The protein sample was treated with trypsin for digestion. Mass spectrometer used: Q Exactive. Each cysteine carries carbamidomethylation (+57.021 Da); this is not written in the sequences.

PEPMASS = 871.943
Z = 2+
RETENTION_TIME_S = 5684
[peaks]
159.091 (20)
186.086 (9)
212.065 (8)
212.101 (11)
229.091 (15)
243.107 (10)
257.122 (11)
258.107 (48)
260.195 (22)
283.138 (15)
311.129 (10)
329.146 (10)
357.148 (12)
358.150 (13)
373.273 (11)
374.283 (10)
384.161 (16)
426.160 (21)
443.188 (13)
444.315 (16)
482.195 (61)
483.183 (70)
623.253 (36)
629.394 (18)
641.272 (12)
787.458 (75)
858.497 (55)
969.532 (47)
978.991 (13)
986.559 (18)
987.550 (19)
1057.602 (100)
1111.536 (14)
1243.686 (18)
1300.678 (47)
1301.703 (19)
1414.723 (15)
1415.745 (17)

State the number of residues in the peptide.
The peptide has 18 residues.

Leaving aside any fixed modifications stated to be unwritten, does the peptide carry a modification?
None to report.

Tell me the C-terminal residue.
Lysine (K)

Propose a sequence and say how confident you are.
1. EGAANGWAQAGTANALLK (confidence 0.99)

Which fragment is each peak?
imm. W = 159.091 | int AN = 186.086 | int ANG = 243.107 | int AAN = 257.122 | b3+ = 258.107 | y2+ = 260.195 | b4-H2O+ = 311.129 | b4+ = 329.146 | int NGW = 358.150 | y3+ = 373.273 | b5-NH3+ = 426.160 | b5+ = 443.188 | y4+ = 444.315 | b6-H2O+ = 482.195 | b6-NH3+ = 483.183 | y6+ = 629.394 | y8+ = 787.458 | y9+ = 858.497 | y10-NH3+ = 969.532 | y10+ = 986.559 | y11+ = 1057.602 | y12+ = 1243.686 | y13+ = 1300.678 | y14+ = 1414.723

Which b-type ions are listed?
b3, b4 and b5.

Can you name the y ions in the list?
y2, y3, y4, y6, y8, y9, y10, y11, y12, y13 and y14.